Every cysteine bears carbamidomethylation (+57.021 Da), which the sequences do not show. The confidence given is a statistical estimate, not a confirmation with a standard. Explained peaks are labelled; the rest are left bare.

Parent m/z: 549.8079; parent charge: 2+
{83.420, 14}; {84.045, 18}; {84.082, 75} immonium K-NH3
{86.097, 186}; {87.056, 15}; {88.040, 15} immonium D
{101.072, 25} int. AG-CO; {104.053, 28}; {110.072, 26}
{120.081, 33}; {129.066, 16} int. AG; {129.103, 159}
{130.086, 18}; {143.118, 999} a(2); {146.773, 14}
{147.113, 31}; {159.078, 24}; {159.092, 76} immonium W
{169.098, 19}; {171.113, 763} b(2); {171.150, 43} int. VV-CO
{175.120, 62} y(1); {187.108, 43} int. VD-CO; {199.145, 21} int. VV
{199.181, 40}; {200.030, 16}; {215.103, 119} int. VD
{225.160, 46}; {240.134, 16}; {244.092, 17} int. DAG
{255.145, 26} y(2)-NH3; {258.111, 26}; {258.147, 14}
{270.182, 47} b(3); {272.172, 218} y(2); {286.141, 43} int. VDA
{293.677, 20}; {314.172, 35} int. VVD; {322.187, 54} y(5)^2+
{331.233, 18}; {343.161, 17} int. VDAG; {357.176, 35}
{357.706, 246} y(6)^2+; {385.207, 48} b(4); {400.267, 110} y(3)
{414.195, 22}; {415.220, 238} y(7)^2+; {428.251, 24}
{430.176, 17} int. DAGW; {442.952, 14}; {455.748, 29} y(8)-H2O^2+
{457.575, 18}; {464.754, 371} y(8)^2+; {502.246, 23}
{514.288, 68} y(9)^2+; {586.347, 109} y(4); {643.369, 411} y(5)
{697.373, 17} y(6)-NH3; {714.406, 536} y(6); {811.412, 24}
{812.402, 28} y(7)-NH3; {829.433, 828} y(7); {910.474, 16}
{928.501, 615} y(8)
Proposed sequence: AVVDAGWKPR, high, 99%
Mods: none
Monoisotopic mass: 1097.5982 Da
Mass error: +2.8 ppm
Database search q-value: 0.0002
Source protein: Electron transfer flavoprotein FAD-binding domain protein (etfA, B0M9M9)
Position in protein: 260-269
Protein's organism: Anaerostipes caccae
Residues the ladder does not order: none

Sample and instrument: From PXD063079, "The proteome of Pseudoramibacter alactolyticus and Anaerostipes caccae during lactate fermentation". Species in the dataset: Anaerostipes caccae and Pseudoramibacter alactolyticus. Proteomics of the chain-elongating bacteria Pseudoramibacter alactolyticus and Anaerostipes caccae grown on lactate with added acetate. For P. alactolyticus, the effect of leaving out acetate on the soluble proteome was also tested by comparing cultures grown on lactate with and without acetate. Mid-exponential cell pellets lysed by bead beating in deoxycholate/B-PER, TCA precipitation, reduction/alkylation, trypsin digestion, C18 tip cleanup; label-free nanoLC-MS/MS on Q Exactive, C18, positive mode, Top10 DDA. Sample details: material: cells; time: mid-exponential phase. Digestion: trypsin. MS2 spectra: HCD, acquired on Q Exactive.